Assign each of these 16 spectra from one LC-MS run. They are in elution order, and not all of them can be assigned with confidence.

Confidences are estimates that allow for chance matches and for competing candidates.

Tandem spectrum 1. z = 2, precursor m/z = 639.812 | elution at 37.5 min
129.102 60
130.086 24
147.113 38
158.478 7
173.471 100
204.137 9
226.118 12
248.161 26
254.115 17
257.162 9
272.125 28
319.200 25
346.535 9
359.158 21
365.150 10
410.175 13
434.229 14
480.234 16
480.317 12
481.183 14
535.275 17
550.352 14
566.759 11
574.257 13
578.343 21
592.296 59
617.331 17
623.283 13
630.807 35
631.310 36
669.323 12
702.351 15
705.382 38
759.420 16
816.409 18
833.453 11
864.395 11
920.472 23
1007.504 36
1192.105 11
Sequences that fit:
1. (fo)-KDSSQLGTDATK - high
Chemical formula: C51H87N15O23 | Backbone bonds with an ion: 9 of 11 | Order taken from the database: K1-D2, S4-Q5
Fragment ions: 129.10 is a1, 592.30 is y6, 705.38 is y7, 147.11 is y1, 631.31 is p-H2O²⁺ iso1, 1007.50 is y10, 630.81 is p-H2O²⁺, 272.13 is b2, 248.16 is y2, 319.20 is y3, 130.09 is y1-NH3, 920.47 is y9, 359.16 is b3, 816.41 is y8-NH3, 254.12 is b2-H2O, 535.28 is y5, 434.23 is y4, 669.32 is b6-H2O, 566.76 is b11²⁺

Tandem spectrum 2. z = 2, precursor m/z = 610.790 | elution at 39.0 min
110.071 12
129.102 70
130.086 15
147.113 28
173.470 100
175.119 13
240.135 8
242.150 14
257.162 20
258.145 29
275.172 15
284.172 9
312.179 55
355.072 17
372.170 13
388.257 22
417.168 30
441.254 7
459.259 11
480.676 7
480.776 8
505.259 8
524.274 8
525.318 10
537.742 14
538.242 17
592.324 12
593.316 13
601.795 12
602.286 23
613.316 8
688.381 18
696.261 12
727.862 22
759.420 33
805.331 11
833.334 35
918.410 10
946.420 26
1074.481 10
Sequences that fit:
1. (fo)-C(cm)GSKAYHLQK - moderate
2. C(cm)GS(fo)KAYHLQK - very low
The doubt is over which residue is modified.
Fragment ions (first sequence): 129.10 is y1-H2O, 833.33 is b7, 759.42 is y6, 417.17 is b7²⁺, 258.15 is y2-NH3, 147.11 is y1, 946.42 is b8, 602.29 is p-NH3²⁺, 388.26 is y3, 257.16 is y2-H2O, 688.38 is y5, 538.24 is b9²⁺ iso1, 275.17 is y2, 130.09 is y1-NH3, 537.74 is b9²⁺, 242.15 is int LQ, 372.17 is int AYH, 601.80 is p-H2O²⁺, 110.07 is immonium H, 696.26 is b6, 805.33 is a7, 525.32 is y4, 1074.48 is b9

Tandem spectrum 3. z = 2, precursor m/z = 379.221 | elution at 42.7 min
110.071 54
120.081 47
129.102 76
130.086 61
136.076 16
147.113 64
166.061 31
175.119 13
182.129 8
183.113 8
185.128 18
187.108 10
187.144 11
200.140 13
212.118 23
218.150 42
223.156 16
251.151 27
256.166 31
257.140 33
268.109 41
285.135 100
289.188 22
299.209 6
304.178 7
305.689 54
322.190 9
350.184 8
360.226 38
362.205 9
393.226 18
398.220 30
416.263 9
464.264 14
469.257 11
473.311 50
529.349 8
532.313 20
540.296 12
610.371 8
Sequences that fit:
1. FHLAAAK - very high
Chemical formula: C36H56N10O8 | Backbone bonds with an ion: 6 of 6 | Order taken from the database: none
Fragment ions: 285.14 is b2, 129.10 is y1-H2O, 147.11 is y1, 130.09 is y1-NH3, 305.69 is y6²⁺, 110.07 is immonium H, 473.31 is y5, 120.08 is immonium F, 218.15 is y2, 360.23 is y4, 257.14 is a2, 256.17 is int LAA, 398.22 is b3, 251.15 is int HL, 289.19 is y3, 185.13 is int LA, 393.23 is int HLAA, 223.16 is int HL-CO, 200.14 is y2-H2O, 540.30 is b5, 469.26 is b4, 322.19 is int HLA, 610.37 is y6

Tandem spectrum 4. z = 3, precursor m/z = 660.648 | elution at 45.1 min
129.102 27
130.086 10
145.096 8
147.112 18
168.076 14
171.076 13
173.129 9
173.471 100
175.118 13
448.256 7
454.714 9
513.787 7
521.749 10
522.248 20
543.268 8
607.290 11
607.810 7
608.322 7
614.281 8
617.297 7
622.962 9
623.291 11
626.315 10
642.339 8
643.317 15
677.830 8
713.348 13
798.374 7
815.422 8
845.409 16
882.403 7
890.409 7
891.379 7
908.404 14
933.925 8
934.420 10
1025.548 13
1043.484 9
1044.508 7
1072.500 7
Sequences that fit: not identified

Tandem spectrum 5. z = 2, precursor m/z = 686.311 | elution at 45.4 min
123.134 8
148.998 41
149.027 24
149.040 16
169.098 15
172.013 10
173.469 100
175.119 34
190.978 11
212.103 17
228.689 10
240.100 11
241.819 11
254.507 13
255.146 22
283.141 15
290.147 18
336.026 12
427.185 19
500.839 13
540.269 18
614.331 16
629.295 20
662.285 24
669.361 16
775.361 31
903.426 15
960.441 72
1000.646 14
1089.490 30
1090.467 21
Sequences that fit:
1. GGPAEGQLQEN(deam)DR - high
Chemical formula: C54H86N18O24 | Backbone bonds with an ion: 9 of 12 | Order taken from the database: Q9-N11
Fragment ions: 960.44 is y8, 175.12 is y1, 775.36 is y6, 1089.49 is y9, 662.29 is y5, 255.15 is a4, 629.30 is y11²⁺, 290.15 is y2, 212.10 is b3, 903.43 is y7, 283.14 is b4

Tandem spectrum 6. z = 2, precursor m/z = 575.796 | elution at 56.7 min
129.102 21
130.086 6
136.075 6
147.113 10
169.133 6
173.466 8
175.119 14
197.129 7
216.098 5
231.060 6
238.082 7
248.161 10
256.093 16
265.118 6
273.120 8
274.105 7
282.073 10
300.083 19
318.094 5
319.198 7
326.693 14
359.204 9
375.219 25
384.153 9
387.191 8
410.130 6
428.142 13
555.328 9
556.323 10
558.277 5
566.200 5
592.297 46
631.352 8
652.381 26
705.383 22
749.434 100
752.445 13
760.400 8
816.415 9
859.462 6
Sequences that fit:
1. N(deam)GTQPPPVPSR - very high
Chemical formula: C49H79N15O17 | Backbone bonds with an ion: 6 of 10 | Order taken from the database: N1-T3, P7-V8, P9-S10
Fragment ions: 749.43 is y7, 652.38 is y6, 375.22 is y7²⁺, 256.09 is b3-H2O, 326.69 is y6²⁺, 175.12 is y1, 359.20 is y3, 555.33 is y5, 384.15 is b4-H2O, 274.11 is b3, 197.13 is int PV, 169.13 is int PV-CO

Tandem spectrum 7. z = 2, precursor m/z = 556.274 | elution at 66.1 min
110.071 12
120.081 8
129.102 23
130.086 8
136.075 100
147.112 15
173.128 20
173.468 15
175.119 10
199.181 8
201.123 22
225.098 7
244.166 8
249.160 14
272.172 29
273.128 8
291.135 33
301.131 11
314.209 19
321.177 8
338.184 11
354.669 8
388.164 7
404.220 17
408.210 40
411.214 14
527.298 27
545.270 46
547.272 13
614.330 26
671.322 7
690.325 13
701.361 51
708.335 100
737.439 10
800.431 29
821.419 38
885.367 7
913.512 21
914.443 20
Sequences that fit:
1. (fo)-VYIYHSSSK - high
Chemical formula: C51H74N12O16 | Backbone bonds with an ion: 6 of 8 | Order taken from the database: V1-Y2
Fragment ions: 708.34 is y6, 136.08 is immonium Y, 545.27 is y5, 408.21 is y4, 821.42 is y7, 291.14 is b2, 129.10 is y1-H2O, 404.22 is b3, 147.11 is y1, 411.21 is y7²⁺, 690.33 is y6-H2O, 547.27 is p-H2O²⁺, 110.07 is immonium H, 301.13 is int YH, 321.18 is y3, 130.09 is y1-NH3, 354.67 is y6²⁺, 273.13 is b2-H2O, 388.16 is int YHS, 225.10 is int HS

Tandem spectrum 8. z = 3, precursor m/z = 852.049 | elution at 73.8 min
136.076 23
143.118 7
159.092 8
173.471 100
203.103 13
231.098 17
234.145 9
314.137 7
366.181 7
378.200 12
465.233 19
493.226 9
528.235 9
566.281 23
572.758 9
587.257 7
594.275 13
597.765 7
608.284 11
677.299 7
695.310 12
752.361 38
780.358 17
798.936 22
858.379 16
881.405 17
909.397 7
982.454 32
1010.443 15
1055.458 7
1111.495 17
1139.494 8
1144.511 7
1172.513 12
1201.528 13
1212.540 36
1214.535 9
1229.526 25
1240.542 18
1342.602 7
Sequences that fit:
1. VEHNQSYSQAGIT(fo)ETEWTSGSSK - very low
2. VEHNQSYSQAGITET(fo)EWTSGSSK - very low
3. VEHNQSYSQAGITETEWTS(fo)GSSK - very low
4. VEHNQSYSQAGITETEWT(fo)SGSSK - very low
The doubt is over which residue is modified.
Fragment ions (first sequence): 752.36 is y7, 982.45 is y9, 566.28 is y6, 136.08 is immonium Y, 465.23 is y5, 1240.54 is y11, 1111.50 is y10, 231.10 is int ET, 881.41 is y8, 858.38 is b7, 1201.53 is b11, 203.10 is int ET-CO, 378.20 is y4, 695.31 is b6, 608.28 is b5, 528.24 is b9-H2O²⁺, 572.76 is b10²⁺, 234.15 is y2, 159.09 is immonium W, 1144.51 is b10, 677.30 is b6-H2O, 366.18 is b3, 1055.46 is b9-H2O

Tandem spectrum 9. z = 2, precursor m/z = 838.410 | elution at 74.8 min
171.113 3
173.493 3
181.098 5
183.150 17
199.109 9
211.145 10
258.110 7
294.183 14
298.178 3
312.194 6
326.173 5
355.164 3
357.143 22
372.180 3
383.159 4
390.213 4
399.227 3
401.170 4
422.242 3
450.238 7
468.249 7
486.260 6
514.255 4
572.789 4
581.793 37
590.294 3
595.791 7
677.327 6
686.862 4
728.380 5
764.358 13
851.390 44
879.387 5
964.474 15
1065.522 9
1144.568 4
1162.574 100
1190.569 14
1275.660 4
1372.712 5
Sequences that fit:
1. (fo)-SSTPLPTISSSAENTR - low
2. S(fo)STPLPTISSSAENTR - very low
3. SS(fo)TPLPTISSSAENTR - very low
4. SST(fo)PLPTISSSAENTR - very low
The doubt is over which residue is modified.
Fragment ions (first sequence): 1162.57 is y11, 851.39 is y8, 581.79 is y11²⁺, 183.15 is int PL-CO, 964.47 is y9, 294.18 is int TPL-H2O, 764.36 is y7, 211.15 is int PL, 1065.52 is y10, 199.11 is int TP, 312.19 is int TPL, 486.26 is a5, 677.33 is y6, 728.38 is y14-H2O²⁺, 181.10 is int TP-H2O, 1372.71 is y13, 1144.57 is y11-H2O, 686.86 is y13²⁺, 390.21 is y3, 401.17 is b4, 514.26 is b5, 572.79 is y11-H2O²⁺, 1275.66 is y12, 383.16 is b4-H2O, 590.29 is y5, 171.11 is int TP-CO, 399.23 is int STPL

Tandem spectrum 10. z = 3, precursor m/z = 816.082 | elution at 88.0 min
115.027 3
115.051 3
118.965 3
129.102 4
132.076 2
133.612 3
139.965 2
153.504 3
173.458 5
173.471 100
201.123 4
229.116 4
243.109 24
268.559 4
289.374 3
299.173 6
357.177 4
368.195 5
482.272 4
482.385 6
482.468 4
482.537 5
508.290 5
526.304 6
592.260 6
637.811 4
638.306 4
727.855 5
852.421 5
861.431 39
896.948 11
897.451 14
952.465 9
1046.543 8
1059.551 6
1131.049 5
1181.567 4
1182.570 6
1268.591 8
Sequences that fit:
1. GGQIGLQAPGLSVSGPQGHLESGS(fo)GK - very low
2. GGQIGLQAPGLSVSGPQGHLES(fo)GSGK - very low
The doubt is over which residue is modified.
Fragment ions (first sequence): 861.43 is y18²⁺, 243.11 is b3, 897.45 is y19²⁺ iso1, 896.95 is y19²⁺, 952.47 is y20-NH3²⁺, 1268.59 is y13, 526.30 is b6, 1182.57 is y12 iso1, 592.26 is y6, 299.17 is int GQI, 852.42 is y18-H2O²⁺, 727.86 is y15²⁺, 508.29 is b6-H2O, 1181.57 is y12, 129.10 is y1-H2O, 115.05 is b2

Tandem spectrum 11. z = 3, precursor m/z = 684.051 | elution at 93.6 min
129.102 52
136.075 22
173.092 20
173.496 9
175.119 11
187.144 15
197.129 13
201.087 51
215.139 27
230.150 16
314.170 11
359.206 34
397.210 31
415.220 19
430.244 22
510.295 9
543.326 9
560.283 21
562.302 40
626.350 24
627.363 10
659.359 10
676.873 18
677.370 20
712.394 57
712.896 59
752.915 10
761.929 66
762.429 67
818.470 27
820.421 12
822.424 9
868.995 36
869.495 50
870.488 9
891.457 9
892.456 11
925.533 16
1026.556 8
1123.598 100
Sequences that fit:
1. AEITLVATKPEK(bio)LAPSR - moderate
Fragment ions: 1123.60 is y8, 762.43 is y12²⁺ iso1, 761.93 is y12²⁺, 712.90 is y11²⁺ iso1, 712.39 is y11²⁺, 201.09 is b2, 869.50 is y14²⁺ iso1, 562.30 is y8²⁺, 869.00 is y14²⁺, 359.21 is y3, 397.21 is b4-H2O, 818.47 is y13²⁺, 215.14 is int IT, 626.35 is y9²⁺, 430.24 is y4, 677.37 is y10²⁺ iso1, 173.09 is a2, 415.22 is b4, 676.87 is y10²⁺, 230.15 is int TK, 925.53 is y15²⁺, 187.14 is int IT-CO, 197.13 is int IT-H2O, 175.12 is y1, 314.17 is b3, 752.92 is y12-H2O²⁺, 510.30 is b5-H2O, 543.33 is y5, 1026.56 is y7

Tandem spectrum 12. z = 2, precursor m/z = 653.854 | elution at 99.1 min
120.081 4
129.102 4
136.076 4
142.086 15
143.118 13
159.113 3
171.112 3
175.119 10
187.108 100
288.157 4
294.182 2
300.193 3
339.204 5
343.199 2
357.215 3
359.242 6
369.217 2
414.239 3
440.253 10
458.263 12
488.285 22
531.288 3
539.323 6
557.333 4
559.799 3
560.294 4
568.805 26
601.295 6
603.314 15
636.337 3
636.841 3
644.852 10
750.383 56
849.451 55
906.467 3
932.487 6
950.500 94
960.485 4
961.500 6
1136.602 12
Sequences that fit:
1. GLK(cm)TVFDEAIR - moderate
Fragment ions: 950.50 is y8, 750.38 is y6, 849.45 is y7, 568.81 is y9²⁺, 488.29 is y4, 603.31 is y5, 143.12 is a2, 1136.60 is y9, 458.26 is b4, 175.12 is y1, 440.25 is b4-H2O, 644.85 is p-H2O²⁺, 932.49 is y8-H2O, 359.24 is y3, 539.32 is b5-H2O, 339.20 is b3-H2O, 560.29 is y9-NH3²⁺, 557.33 is b5, 120.08 is immonium F, 288.16 is int K(cm)T, 559.80 is y9-H2O²⁺, 171.11 is b2, 357.22 is b3, 300.19 is int LK(cm)

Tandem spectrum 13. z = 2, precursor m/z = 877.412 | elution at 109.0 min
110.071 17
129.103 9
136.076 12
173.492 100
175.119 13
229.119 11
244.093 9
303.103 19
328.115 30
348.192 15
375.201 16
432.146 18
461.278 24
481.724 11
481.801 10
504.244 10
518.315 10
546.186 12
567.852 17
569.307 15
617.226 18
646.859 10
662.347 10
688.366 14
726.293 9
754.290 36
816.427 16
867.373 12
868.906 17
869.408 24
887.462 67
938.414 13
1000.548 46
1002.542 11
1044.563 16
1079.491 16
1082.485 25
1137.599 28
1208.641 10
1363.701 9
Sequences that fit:
1. (fo)-C(cm)LENAHLAQALEAER - high
Chemical formula: C72H116N22O27S | Backbone bonds with an ion: 11 of 14 | Order taken from the database: C1-L2, A10-L11, A13-E14
Fragment ions: 887.46 is y8, 1000.55 is y9, 754.29 is b6, 1137.60 is y10, 869.41 is p-NH3²⁺ iso1, 303.10 is b2, 617.23 is b5, 432.15 is b3, 868.91 is p-NH3²⁺, 110.07 is immonium H, 816.43 is y7, 375.20 is y3, 569.31 is y10²⁺, 688.37 is y6, 175.12 is y1, 938.41 is b8, 546.19 is b4, 867.37 is b7, 504.24 is y4, 1208.64 is y11, 244.09 is int EN, 726.29 is a6

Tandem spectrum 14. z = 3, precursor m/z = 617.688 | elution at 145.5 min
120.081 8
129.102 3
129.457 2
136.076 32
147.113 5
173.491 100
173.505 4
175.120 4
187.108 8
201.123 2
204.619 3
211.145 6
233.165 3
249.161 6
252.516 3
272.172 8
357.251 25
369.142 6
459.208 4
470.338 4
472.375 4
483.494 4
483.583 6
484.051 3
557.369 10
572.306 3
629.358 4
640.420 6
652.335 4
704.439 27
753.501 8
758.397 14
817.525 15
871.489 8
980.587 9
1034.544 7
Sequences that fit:
1. IK(cm)SLEEIYLFSLPIK - moderate
Fragment ions: 136.08 is immonium Y, 704.44 is y6, 357.25 is y3, 817.53 is y7, 758.40 is b6, 557.37 is y5, 980.59 is y8, 871.49 is b7, 120.08 is immonium F, 1034.54 is b8, 211.15 is int LP, 147.11 is y1, 470.34 is y4, 629.36 is b5, 459.21 is int SLEE, 129.10 is y1-H2O, 201.12 is int SL

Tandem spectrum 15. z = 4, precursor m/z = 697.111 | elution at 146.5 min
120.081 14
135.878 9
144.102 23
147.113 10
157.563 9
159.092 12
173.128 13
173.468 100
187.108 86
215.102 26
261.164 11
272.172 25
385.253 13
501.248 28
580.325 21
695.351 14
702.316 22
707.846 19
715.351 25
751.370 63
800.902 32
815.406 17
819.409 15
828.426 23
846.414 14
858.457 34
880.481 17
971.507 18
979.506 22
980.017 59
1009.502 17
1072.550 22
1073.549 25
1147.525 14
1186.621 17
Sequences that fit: no confident match

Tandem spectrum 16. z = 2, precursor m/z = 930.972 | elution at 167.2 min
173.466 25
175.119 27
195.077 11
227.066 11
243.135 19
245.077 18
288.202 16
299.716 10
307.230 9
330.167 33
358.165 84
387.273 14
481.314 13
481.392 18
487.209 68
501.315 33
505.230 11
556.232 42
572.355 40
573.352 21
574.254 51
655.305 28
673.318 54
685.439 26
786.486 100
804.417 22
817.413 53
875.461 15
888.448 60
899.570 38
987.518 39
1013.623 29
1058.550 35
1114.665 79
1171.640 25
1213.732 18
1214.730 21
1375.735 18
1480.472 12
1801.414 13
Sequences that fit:
1. (fo)-SELEC(cm)VTNITLANVIR - high
2. S(fo)ELEC(cm)VTNITLANVIR - very low
The doubt is over which residue is modified.
Chemical formula: C78H133N21O29S | Backbone bonds with an ion: 14 of 15 | Order taken from the database: S1-E2
Fragment ions (first sequence): 786.49 is y7, 358.17 is b3, 1114.67 is y10, 487.21 is b4, 572.36 is y5, 899.57 is y8, 501.32 is y4, 330.17 is a3, 1013.62 is y9, 175.12 is y1, 685.44 is y6, 1214.73 is y11 iso1, 243.14 is int EL, 1213.73 is y11, 245.08 is b2, 288.20 is y2, 387.27 is y3, 227.07 is b2-H2O

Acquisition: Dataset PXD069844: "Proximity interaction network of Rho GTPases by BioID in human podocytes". Source organism: Homo sapiens. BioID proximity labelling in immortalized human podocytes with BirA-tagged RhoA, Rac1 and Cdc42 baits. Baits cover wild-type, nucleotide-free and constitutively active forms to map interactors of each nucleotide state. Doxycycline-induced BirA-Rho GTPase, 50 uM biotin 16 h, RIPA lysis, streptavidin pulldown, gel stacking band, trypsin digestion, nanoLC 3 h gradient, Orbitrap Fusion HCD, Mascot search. Conditions of this sample: material: immortalized podocytes, streptavidin pulldown; treatment: BioID bait Rac1; genotype: nucleotide-free mutant. Proteolysis: trypsin. The instrument used was Orbitrap Fusion.